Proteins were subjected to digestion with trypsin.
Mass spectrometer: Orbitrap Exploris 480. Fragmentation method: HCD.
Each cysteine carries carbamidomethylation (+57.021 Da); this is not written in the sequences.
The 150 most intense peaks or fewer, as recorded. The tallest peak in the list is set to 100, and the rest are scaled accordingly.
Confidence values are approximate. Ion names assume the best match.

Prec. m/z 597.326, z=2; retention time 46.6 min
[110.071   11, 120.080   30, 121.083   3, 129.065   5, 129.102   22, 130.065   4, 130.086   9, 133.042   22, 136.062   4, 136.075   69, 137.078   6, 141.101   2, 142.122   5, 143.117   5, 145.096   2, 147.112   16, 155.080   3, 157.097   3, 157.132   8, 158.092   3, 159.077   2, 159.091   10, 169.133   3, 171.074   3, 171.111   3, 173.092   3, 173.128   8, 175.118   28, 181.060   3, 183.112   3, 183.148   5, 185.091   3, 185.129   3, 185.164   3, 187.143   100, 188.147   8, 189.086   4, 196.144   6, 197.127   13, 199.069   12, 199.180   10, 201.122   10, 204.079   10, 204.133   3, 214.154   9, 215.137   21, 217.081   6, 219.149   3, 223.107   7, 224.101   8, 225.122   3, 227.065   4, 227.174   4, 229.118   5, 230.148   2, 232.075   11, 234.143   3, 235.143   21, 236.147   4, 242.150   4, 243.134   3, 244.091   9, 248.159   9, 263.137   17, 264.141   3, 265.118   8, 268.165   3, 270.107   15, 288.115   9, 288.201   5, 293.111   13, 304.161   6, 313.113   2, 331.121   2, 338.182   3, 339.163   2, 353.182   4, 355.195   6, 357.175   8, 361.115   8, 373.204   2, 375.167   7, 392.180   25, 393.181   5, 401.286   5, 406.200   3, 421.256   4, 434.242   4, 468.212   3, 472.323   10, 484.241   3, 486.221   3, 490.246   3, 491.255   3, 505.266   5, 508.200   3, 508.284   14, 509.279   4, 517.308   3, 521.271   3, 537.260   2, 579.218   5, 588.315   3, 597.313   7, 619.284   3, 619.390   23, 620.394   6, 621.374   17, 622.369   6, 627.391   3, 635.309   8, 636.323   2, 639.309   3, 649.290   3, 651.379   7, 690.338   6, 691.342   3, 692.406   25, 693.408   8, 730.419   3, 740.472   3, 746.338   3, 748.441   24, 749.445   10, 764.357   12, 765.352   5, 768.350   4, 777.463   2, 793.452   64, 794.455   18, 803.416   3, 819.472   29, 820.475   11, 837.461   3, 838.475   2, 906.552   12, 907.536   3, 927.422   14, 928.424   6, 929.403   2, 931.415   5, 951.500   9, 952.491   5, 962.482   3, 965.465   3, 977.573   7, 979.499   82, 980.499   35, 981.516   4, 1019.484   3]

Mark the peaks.
175.12 y1+ | 421.26 y3+ | 508.28 y4+ | 621.37 y5+ | 692.41 y6+ | 793.45 y7+ | 906.55 y8+ | 977.57 y9+ | 217.08 b2+ | 288.12 b3+ | 158.09 y1-NH3+ | 491.26 y4-NH3+ | 199.07 b2-H2O+ | 270.11 b3-H2O+ | 484.24 b5-H2O+ | 189.09 a2+ | 588.32 prec-H2O++ | 373.20 internal-SAIT | 120.08 immonium F | 121.08 immonium F isotope | 693.41 y6+ isotope | 794.46 y7+ isotope

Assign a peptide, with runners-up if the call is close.
1. ESAITALSFVR, secure

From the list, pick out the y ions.
y1, y3, y4, y5, y6, y7, y8 and y9.

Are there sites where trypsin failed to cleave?
There are none.